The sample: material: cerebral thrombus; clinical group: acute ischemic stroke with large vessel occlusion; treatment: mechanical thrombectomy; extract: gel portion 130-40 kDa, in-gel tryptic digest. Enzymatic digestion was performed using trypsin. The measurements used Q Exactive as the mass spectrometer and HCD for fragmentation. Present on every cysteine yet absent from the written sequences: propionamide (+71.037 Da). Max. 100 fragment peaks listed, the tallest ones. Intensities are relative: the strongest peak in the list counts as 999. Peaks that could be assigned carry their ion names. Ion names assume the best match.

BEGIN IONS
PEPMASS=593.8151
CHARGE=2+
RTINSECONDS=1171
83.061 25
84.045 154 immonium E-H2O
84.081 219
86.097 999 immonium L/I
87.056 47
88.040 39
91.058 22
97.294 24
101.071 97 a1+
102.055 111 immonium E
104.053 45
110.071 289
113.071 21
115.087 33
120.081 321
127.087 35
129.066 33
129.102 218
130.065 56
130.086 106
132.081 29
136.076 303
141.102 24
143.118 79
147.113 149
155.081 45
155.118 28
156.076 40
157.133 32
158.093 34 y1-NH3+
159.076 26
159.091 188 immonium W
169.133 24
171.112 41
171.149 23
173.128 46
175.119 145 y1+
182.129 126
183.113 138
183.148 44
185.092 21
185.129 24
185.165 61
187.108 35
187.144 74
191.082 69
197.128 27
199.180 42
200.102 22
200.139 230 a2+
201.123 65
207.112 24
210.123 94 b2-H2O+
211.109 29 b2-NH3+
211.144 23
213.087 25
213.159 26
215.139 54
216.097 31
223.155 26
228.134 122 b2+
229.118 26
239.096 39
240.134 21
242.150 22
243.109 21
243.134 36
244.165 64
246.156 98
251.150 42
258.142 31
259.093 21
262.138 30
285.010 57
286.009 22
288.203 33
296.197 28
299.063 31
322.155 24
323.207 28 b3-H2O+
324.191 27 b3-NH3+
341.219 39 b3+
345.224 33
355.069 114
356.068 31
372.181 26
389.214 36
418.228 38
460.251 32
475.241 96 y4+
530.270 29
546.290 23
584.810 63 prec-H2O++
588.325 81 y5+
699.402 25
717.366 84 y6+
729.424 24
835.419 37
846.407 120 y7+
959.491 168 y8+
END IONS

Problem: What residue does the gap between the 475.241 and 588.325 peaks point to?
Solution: Difference 113.084, in line with leucine or isoleucine (L/I) (residue mass 113.084).

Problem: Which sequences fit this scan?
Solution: QVIEELGGWR
Match confidence: firm, 99%
Could also be: none

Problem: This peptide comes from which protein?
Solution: Kell blood group glycoprotein (KEL, P23276), residues 171 to 180.